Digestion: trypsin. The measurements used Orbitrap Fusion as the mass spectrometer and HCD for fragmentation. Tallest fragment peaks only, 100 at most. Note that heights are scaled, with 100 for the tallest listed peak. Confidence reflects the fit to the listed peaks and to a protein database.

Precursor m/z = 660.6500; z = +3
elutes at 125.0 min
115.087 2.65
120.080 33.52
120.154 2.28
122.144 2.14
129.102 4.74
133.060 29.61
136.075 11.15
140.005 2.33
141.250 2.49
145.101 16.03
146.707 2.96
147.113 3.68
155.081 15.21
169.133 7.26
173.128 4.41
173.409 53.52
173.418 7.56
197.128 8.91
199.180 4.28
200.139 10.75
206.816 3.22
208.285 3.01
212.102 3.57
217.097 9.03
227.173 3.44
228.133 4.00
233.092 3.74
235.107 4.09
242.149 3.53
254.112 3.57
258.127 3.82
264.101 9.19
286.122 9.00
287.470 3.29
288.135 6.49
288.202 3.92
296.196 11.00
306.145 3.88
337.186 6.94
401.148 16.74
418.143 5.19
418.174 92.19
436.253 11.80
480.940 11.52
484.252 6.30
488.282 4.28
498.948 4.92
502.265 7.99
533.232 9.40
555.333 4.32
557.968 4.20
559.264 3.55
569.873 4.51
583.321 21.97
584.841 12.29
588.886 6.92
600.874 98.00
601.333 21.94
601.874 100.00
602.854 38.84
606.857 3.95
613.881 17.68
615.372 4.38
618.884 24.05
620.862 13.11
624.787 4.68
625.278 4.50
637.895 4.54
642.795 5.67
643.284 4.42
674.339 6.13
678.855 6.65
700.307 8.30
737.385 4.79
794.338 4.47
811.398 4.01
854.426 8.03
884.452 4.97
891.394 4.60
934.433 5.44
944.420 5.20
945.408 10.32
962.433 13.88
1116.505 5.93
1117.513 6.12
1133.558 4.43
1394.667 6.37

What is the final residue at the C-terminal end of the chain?
Asparagine, symbol N.

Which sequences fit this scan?
FSAPVVPSSFNFGGPAPGMN
Match confidence: 0.99

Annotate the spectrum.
{"y1": 133.06, "y2": 264.10, "y4": 418.17, "y7": 643.28, "y8": 700.31, "b2": 235.11, "b3": 306.15, "b5": 502.27, "b6": 601.33, "b11": 1133.56, "b14": 1394.67, "y4-NH3": 401.15, "b2-H2O": 217.10, "b3-H2O": 288.14, "b5-H2O": 484.25, "b6-H2O": 583.32, "int. GGP": 212.10, "int. PGM": 286.12, "int. PVV": 296.20, "int. PSSFN": 533.23, "imm. F": 120.08}